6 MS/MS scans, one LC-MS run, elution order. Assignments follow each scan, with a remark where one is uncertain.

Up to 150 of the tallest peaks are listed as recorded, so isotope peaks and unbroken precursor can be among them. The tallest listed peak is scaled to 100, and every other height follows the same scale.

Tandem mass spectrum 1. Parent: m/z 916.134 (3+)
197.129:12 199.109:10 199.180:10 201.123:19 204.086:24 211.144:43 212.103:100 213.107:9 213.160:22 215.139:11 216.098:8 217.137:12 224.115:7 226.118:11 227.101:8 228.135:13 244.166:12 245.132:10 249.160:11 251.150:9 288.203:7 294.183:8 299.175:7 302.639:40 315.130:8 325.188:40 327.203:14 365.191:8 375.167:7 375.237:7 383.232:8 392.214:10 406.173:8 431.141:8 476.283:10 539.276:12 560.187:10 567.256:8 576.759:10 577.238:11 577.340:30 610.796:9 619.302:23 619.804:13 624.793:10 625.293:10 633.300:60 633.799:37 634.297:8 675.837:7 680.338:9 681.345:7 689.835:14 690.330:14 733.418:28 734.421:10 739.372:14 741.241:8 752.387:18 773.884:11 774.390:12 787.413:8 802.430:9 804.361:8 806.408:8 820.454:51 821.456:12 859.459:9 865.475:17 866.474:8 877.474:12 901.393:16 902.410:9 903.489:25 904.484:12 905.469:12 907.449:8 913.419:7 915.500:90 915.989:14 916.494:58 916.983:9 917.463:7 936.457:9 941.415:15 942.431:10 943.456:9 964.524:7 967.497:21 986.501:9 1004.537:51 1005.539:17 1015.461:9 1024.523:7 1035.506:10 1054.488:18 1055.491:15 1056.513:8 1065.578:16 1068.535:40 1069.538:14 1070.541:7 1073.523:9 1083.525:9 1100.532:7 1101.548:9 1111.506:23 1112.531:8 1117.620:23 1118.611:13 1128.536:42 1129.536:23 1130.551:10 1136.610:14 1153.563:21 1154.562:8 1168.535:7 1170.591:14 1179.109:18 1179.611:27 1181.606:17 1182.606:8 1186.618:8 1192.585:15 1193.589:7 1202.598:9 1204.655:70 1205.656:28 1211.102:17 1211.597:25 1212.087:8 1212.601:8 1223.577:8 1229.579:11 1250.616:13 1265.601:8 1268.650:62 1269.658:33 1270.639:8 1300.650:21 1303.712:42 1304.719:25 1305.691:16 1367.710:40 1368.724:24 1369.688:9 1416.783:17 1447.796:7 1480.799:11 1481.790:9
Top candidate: LPNPNYSDLNHLVSLTM(+15.99)SGVTTSLR picked at isotope +1
Confidence: very high
Also possible: none close
Peak assignments: y2 +LR 288.203; y3 +S 375.237; y4 +T 476.283; y5 +T 577.340; y7 +GV 733.418; y8 +S 820.454; y9 +M(+15.99) 967.497; y10 +T 1068.535; y11 +L 1181.606; y12 +S 1268.650; y13 +V 1367.710; y14 +L 1480.799; y22++ 1211.102; b2 +LP 211.144; b3 +N 325.188; b8 901.393; b10 +LN 1128.536; b11 +H 1265.601; b11++ 633.300; b12++ +L 689.835; b13++ +V 739.372; b19++ 1035.506; b23++ 1229.579; y8-H2O 802.430; y9-CH4SO 903.489; y10-CH4SO 1004.537; y11-CH4SO 1117.620; y12-CH4SO 1204.655; y12-H2O 1250.616; y13-CH4SO 1303.712; y13-NH3++ 675.837; y21-H2O++ 1153.563; y22-CH4SO++ 1179.109; y22-NH3++ 1202.598; b10-NH3 1111.506; b11-NH3++ 624.793; b14-H2O++ 773.884; b14-NH3++ 774.390; a10 1100.532; internal LNH 365.191; internal PNY 375.167; b11-NH3++ iso1 625.293; b11++ iso1 633.799; b11++ iso2 634.297; y7 iso1 734.421; y8 iso1 821.456; y10-CH4SO iso1 1005.539; y10 iso1 1069.538; y10 iso2 1070.541; b10 iso1 1129.536; y22-CH4SO++ iso1 1179.611; y11 iso1 1182.606; y12-CH4SO iso1 1205.656; y22++ iso1 1211.597; y12 iso1 1269.658; y13-CH4SO iso1 1304.719; y13 iso1 1368.724; y14 iso1 1481.790

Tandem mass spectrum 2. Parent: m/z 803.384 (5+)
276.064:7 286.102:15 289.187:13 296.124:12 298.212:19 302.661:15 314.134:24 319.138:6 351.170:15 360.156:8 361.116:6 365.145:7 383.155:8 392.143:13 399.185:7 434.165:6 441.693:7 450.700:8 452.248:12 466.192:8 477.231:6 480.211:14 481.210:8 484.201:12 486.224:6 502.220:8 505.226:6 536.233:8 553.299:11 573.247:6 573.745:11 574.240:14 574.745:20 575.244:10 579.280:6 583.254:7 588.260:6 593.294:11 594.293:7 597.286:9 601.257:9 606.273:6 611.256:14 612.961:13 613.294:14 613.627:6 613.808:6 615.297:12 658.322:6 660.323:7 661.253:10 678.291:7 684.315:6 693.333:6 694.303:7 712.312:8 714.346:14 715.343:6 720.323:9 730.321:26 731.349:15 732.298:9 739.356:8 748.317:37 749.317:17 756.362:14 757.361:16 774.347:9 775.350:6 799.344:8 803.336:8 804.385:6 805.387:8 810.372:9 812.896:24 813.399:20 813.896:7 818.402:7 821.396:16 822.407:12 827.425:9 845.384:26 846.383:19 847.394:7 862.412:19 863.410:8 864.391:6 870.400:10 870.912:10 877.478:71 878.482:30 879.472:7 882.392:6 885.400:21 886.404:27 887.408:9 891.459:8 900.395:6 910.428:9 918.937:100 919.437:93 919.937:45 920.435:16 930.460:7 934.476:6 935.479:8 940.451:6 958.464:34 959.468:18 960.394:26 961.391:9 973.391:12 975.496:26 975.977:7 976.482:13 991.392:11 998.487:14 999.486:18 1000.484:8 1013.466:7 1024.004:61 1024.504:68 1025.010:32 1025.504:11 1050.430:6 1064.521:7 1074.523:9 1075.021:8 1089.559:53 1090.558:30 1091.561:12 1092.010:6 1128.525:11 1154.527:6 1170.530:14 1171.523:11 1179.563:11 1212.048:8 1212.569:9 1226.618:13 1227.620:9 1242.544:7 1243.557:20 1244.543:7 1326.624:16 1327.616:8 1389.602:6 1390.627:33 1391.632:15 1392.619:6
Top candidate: ALLMDNFGLPESSTLDC(+57.02)TPLPDFGGHHPDPNLTYAAK picked at isotope +1
Confidence: very high
Also possible: none close
Peak assignments: y3 +AAK 289.187; y4 +Y 452.248; y5 +T 553.299; y8 +PNL 877.478; y10 +PD 1089.559; y11 +H 1226.618; y11++ 613.808; y14++ +GGH 739.356; y15++ +F 812.896; y16++ +D 870.400; y17++ +P 918.937; y17+++ 612.961; y19++ +PL 1024.004; y20++ +T 1074.523; y22++ +DC(+57.02) 1212.048; b3 +ALL 298.212; b6 +MDN 658.322; b7 +F 805.387; b8 +G 862.412; b9 +L 975.496; y17-NH3++ 910.428; b8-NH3 845.384; b9-NH3 958.464; internal PES-H2O 296.124; internal PES 314.134; internal NFG 319.138; internal LMD 360.156; internal MDN 361.116; internal DNFG 434.165; internal PDFGGH 611.256; internal PESSTL 615.297; y17+++ iso1 613.294; y17+++ iso2 613.627; y15++ iso1 813.399; y15++ iso2 813.896; b8-NH3 iso1 846.383; b8-NH3 iso2 847.394; b8 iso1 863.410; y8 iso1 878.482; y17++ iso1 919.437; y17++ iso2 919.937; y17++ iso3 920.435; b9-NH3 iso1 959.468; y19++ iso1 1024.504; y19++ iso2 1025.010; y19++ iso3 1025.504; y20++ iso1 1075.021; y10 iso1 1090.558; y10 iso2 1091.561; y11 iso1 1227.620

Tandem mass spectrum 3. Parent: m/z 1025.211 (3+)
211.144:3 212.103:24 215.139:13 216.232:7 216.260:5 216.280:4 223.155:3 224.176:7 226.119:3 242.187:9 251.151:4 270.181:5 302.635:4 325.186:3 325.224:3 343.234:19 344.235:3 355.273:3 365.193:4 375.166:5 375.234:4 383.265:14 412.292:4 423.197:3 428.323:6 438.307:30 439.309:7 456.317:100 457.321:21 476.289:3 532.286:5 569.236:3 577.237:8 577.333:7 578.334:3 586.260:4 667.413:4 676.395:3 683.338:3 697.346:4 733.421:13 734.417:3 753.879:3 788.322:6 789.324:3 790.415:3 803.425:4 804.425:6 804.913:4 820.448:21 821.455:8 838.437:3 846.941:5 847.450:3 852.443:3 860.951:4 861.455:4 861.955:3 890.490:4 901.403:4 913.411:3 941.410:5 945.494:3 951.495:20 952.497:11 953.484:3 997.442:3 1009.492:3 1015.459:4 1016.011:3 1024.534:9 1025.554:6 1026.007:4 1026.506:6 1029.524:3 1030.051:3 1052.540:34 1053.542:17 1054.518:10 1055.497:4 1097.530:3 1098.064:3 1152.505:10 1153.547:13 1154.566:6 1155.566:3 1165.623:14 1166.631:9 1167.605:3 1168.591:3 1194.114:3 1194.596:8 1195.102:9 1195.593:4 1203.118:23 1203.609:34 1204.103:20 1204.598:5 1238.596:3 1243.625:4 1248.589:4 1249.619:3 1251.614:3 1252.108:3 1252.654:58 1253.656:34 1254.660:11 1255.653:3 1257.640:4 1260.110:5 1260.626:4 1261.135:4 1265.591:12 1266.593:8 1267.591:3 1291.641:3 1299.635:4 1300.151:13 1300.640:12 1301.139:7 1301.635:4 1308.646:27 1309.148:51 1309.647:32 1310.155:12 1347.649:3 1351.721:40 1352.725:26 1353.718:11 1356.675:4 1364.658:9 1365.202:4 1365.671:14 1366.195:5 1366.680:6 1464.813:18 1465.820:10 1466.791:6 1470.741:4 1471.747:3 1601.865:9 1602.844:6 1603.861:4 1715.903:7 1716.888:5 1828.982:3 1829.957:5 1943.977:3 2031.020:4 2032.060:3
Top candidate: TLKLPNPNYSDLNHLVSLTMSGVTTSLR picked at isotope +2
Confidence: very high
Also possible: none close
Peak assignments: y3 +SLR 375.234; y4 +T 476.289; y5 +T 577.333; y6 +V 676.395; y7 +G 733.421; y8 +S 820.448; y9 +M 951.495; y10 +T 1052.540; y11 +L 1165.623; y12 +S 1252.654; y13 +V 1351.721; y14 +L 1464.813; y15 +H 1601.865; y16 +N 1715.903; y17 +L 1828.982; y19 +SD 2031.020; y19++ 1016.011; y21++ +NY 1154.566; y22++ +P 1203.118; y23++ +N 1260.110; y24++ +P 1308.646; y25++ +L 1365.202; b2 +TL 215.139; b3 +K 343.234; b4 +L 456.317; b6 +PN 667.413; b11 1243.625; b13 +LN 1470.741; b14++ +H 804.425; b15++ +L 860.951; y8-NH3 803.425; y22-H2O++ 1194.114; y22-NH3++ 1194.596; y23-NH3++ 1251.614; y24-H2O++ 1299.635; y24-NH3++ 1300.151; y25-NH3++ 1356.675; b3-H2O 325.224; b4-H2O 438.307; b15-NH3++ 852.443; b17-NH3++ 945.494; a4 428.323; internal LP 211.144; internal PN 212.103; internal HL-CO 223.155; internal LK 242.187; internal HL 251.151; internal LPN 325.186; internal LKL 355.273; internal LNH 365.193; internal PNY 375.166; internal PNPN 423.197; internal PNPNY 586.260; b3 iso1 344.235; b4-H2O iso1 439.309; b4 iso1 457.321; y5 iso1 578.334; y8 iso1 821.455; b15++ iso1 861.455; b15++ iso2 861.955; y9 iso1 952.497; y10 iso1 1053.542; y11 iso1 1166.631; y22-NH3++ iso1 1195.102; y23-NH3++ iso1 1252.108; y12 iso1 1253.656; y12 iso2 1254.660; y12 iso3 1255.653; y24++ iso1 1309.148; y24++ iso2 1309.647; y24++ iso3 1310.155; y13 iso1 1352.725; y13 iso2 1353.718; y14 iso1 1465.820; b13 iso1 1471.747

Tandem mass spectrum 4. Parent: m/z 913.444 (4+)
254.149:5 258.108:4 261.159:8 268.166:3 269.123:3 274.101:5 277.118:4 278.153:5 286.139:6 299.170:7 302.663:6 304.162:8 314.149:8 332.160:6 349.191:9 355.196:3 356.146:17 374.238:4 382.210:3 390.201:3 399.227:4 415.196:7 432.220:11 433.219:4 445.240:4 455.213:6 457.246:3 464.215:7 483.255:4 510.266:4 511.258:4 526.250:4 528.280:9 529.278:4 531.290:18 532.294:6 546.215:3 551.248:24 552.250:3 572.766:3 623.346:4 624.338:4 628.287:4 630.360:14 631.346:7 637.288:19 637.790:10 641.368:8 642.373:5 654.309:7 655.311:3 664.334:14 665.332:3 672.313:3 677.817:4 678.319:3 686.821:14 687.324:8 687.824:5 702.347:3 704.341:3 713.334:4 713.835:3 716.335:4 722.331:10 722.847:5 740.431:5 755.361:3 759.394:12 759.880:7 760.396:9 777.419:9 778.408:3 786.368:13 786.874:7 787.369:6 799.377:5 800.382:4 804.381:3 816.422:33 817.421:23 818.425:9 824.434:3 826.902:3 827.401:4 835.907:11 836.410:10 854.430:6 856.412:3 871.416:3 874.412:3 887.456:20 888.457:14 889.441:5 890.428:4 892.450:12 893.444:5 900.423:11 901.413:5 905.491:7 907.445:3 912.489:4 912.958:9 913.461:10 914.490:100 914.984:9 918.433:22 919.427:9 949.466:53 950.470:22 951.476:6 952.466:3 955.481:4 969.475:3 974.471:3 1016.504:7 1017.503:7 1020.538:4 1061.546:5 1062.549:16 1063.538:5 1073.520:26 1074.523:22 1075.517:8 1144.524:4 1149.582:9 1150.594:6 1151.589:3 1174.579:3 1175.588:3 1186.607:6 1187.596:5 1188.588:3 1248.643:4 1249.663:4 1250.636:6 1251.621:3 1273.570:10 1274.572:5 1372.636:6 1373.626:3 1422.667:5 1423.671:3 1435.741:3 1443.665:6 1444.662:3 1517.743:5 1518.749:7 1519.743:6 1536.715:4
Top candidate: EM(+15.99)SRPVTTPEEVAQVATISANGDTSIGDLISDAMK picked at isotope +1
Confidence: high
Also possible: none close
Peak assignments: y2 +MK 278.153; y3 +A 349.191; y4 +D 464.215; y5 +S 551.248; y6 +I 664.334; y7 +L 777.419; y8 +D 892.450; y9 +G 949.466; y10 +I 1062.549; y11 +S 1149.582; y12 +T 1250.636; y14 +GD 1422.667; y15 +N 1536.715; y16++ +A 804.381; b6 716.335; b8 +TT 918.433; b10 +PE 1144.524; b10++ 572.766; b11 +E 1273.570; b11++ 637.288; b12 +V 1372.636; b12++ 686.821; b13 +A 1443.665; b13++ 722.331; b14++ +Q 786.368; b15++ +V 835.907; b16++ +A 871.416; y3-NH3 332.160; y7-H2O 759.394; b7-H2O 799.377; b8-CH4SO 854.430; b8-H2O 900.423; b8-NH3 901.413; b11-H2O++ 628.287; b12-H2O++ 677.817; b13-H2O++ 713.334; b15-H2O++ 826.902; b15-NH3++ 827.401; b18-H2O++ 969.475; internal GDT 274.101; internal IGD 286.139; internal VAQ 299.170; internal PEE 356.146; internal PEEV 455.213; internal PEEVA 526.250; internal PEEVAQ 654.309; y5 iso1 552.250; b11++ iso1 637.790; internal PEEVAQ iso1 655.311; y6 iso1 665.332; b12-H2O++ iso1 678.319; b12++ iso1 687.324; b12++ iso2 687.824; b13-H2O++ iso1 713.835; y7-H2O iso1 760.396; b14++ iso1 786.874; b14++ iso2 787.369; b7-H2O iso1 800.382; b15++ iso1 836.410; y9 iso1 950.470; y9 iso2 951.476; y11 iso1 1150.594; y11 iso2 1151.589; b11 iso1 1274.572; y14 iso1 1423.671; b13 iso1 1444.662

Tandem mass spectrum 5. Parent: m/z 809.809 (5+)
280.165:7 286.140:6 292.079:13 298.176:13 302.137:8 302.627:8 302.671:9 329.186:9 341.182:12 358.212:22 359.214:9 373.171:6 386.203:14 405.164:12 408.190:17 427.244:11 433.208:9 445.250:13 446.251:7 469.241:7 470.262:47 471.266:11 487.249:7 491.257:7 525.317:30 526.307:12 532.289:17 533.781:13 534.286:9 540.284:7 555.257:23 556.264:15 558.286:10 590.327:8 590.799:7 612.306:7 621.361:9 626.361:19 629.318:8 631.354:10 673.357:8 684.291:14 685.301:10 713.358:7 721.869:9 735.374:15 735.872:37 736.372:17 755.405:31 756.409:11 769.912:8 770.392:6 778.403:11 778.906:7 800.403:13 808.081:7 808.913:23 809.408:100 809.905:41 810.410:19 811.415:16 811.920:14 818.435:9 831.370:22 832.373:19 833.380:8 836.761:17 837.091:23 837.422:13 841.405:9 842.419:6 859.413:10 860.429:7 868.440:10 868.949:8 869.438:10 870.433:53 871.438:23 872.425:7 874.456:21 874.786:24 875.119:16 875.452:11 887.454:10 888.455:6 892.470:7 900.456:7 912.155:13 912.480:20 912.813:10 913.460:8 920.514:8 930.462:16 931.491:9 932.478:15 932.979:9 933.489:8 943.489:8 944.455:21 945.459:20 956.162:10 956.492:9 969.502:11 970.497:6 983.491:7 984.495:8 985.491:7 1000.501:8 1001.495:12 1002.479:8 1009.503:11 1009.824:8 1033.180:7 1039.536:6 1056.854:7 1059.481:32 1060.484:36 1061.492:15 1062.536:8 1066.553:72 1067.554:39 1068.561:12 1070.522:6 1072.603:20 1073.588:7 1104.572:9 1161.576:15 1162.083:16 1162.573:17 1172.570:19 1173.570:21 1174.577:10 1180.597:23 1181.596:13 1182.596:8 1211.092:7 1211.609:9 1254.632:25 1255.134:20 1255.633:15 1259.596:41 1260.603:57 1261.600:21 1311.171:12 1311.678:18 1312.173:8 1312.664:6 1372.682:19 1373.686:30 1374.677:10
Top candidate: SNAITAATEAAC(+57.02)M(+15.99)ILSVDETIKNPESKNPVDETPVGPR picked at isotope +3
Confidence: high
Also possible: none close
Peak assignments: y5 525.317; y6 +T 626.361; y7 +E 755.405; y8 +D 870.433; y9 +V 969.502; y10 +P 1066.553; y10++ 533.781; y11 +N 1180.597; y11++ 590.799; y16++ 868.440; y17++ +K 932.478; y19++ +TI 1039.536; y21++ +DE 1161.576; y23++ +SV 1254.632; y23+++ 836.761; y24++ +L 1311.171; y24+++ 874.456; y25+++ +I 912.155; b4 386.203; b5 +T 487.249; b6 +A 558.286; b7 +A 629.318; b9 +TE 859.413; b10 +A 930.462; b11 +A 1001.495; b23++ 1211.092; b24++ +P 1259.596; b5-H2O 469.241; b6-H2O 540.284; b7-NH3 612.306; b8-NH3 713.358; b9-H2O 841.405; b11-H2O 983.491; internal TPV-H2O 280.165; internal TPV 298.176; internal ATE 302.137; internal AATE 373.171; y10++ iso1 534.286; y7 iso1 756.409; y23+++ iso1 837.091; y23+++ iso2 837.422; y16++ iso1 868.949; y8 iso1 871.438; y24+++ iso1 874.786; y24+++ iso2 875.119; y24+++ iso3 875.452; y17++ iso1 932.979; y9 iso1 970.497; b11-H2O iso1 984.495; b11-H2O iso2 985.491; y10 iso1 1067.554; y10 iso2 1068.561; y21++ iso1 1162.083; y11 iso1 1181.596; y11 iso2 1182.596; y23++ iso1 1255.134; y23++ iso2 1255.633; y24++ iso1 1311.678; y24++ iso2 1312.173; y24++ iso3 1312.664

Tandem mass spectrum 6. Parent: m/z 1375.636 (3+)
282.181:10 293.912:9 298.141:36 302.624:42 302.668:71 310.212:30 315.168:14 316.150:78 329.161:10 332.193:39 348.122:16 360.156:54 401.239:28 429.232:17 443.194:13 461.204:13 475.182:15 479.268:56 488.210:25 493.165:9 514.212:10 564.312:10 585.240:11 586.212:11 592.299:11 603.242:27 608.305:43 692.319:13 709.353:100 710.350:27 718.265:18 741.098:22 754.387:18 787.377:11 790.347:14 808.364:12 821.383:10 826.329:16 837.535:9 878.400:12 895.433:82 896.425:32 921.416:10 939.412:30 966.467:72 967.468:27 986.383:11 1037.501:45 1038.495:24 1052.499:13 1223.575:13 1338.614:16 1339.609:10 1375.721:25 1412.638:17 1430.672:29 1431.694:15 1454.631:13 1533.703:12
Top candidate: LSDIYSEMISKYPIVSIEDPFDQ(+0.98)DDWAAWTEFNAK
Confidence: low
Also possible: LSDIYSEMISKYPIVSIEDPFDQDDWAAWTEFNAK picked at isotope +1 - very low
Peak assignments, taking the likeliest candidate: y3 +NAK 332.193; y4 +F 479.268; y5 +E 608.305; y6 +T 709.353; y7 +W 895.433; y8 +A 966.467; y9 +A 1037.501; y10 +W 1223.575; y11 +D 1338.614; b3 +LSD 316.150; b4 +I 429.232; b5 +Y 592.299; b7 +SE 808.364; b8 +M 939.412; b9 +I 1052.499; b12 +SKY 1430.672; y3-NH3 315.168; y6-NH3 692.319; y7-NH3 878.400; b3-H2O 298.141; b8-H2O 921.416; a4 401.239; internal PIV 310.212; internal WAA 329.161; internal SEM 348.122; internal DPF 360.156; internal SEMI 461.204; internal DPFD 475.182; internal AWTE 488.210; y6 iso1 710.350; y8 iso1 967.468; y11 iso1 1339.609

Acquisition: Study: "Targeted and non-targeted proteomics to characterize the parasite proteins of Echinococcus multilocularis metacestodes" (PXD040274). The specimen is from Echinococcus multilocularis. Sample conditions: material: metacestode vesicle tissue; method: nanoLC C18, Q Exactive, data-dependent label-free. The sample was digested using trypsin. Dissociation method: HCD.